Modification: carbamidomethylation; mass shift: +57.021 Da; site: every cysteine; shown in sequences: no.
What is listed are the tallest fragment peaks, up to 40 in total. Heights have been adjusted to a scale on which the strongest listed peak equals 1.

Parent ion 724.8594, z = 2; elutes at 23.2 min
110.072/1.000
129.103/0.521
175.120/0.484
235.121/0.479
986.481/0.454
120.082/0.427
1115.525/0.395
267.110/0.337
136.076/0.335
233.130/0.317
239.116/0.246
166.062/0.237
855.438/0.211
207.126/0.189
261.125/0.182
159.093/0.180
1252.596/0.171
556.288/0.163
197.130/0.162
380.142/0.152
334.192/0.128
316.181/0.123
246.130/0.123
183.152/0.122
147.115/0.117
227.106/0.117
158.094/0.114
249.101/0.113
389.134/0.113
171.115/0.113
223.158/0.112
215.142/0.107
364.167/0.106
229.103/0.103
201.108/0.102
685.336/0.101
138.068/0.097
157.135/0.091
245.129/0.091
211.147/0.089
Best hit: VPHEMAVEFFSR (prob. 0.99)
Modifications: none; Chemical formula: C66H97N17O18S; Calculated monoisotopic mass: 1447.6918 Da; Bond coverage: 7 of 11; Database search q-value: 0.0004; Precursor neutral mass: 1447.704 Da
Fragment ions: immonium H = 110.07; immonium F = 120.08; y1-NH3 = 158.09; internal-AV = 171.12; y1 = 175.12; b2 = 197.13; internal-PH-CO = 207.13; internal-PH = 235.12; internal-HE-CO = 239.12; y2-NH3 = 245.13; internal-HE-H2O = 249.10; internal-HE = 267.11; b3-H2O = 316.18; b3 = 334.19; internal-PHE = 364.17; y4 = 556.29; y5 = 685.34; y7 = 855.44; y8 = 986.48; y9 = 1115.53; y10 = 1252.60

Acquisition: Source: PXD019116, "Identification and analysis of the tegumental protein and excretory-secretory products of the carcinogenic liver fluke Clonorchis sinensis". The study covers Rattus norvegicus and Clonorchis sinensis. Sample conditions: time: adult stage. Enzymatic digestion was performed using trypsin. MS/MS acquired on LTQ Orbitrap Elite.